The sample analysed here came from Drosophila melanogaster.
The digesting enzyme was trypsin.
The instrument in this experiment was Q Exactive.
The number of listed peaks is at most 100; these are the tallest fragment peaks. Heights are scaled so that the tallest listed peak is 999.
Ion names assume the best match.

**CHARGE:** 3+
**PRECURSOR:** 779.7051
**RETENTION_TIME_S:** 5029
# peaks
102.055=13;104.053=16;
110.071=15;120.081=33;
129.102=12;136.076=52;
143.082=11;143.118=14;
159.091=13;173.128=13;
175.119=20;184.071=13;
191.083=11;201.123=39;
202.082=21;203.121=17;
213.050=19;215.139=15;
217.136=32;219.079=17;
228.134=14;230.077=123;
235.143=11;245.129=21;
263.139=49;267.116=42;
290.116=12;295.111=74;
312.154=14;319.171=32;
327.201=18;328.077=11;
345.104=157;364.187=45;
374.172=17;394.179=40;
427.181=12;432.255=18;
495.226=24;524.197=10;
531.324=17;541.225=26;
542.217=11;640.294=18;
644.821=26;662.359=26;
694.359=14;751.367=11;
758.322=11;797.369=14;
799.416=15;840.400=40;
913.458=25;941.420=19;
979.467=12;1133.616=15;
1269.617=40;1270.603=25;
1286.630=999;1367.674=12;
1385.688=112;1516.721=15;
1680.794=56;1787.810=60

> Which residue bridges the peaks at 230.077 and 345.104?
The observed gap, 115.027, agrees with the residue mass of aspartate (D), 115.027.

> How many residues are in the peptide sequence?
It contains 20 residues.

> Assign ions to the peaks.
1286.630 → y11
345.104 → b3
230.077 → b2
1385.688 → y12
295.111 → int YM
136.076 → imm. Y
263.139 → int VY
364.187 → int TVY
267.116 → int YM-CO
1269.617 → y11-NH3
840.400 → y14^2
394.179 → int VYM
201.123 → int TV
120.081 → imm. F
319.171 → y3
541.225 → b5-H2O
662.359 → y6
913.458 → y8
495.226 → int TVYM
202.082 → a2
245.129 → y2-NH3
175.119 → y1
213.050 → b2-NH3
640.294 → b6-H2O
432.255 → y4
531.324 → y5
374.172 → int PFE
104.053 → imm. M
215.139 → int LT
1516.721 → y13
110.071 → imm. H
799.416 → y7
173.128 → int TV-CO
102.055 → imm. E
1367.674 → y12-H2O
328.077 → b3-NH3
542.217 → b5-NH3
235.143 → int VY-CO

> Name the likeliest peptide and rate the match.
#1 NDDLTVYMVPFENHMVLGSR (prob. 99%)

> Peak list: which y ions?
y1, y3, y4, y5, y6, y7, y8, y11, y12, y13 and y14.

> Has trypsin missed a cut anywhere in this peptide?
Zero.

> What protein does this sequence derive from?
Glycerol-3-phosphate dehydrogenase (Gpo3, Q8MR87), residues 326 to 345.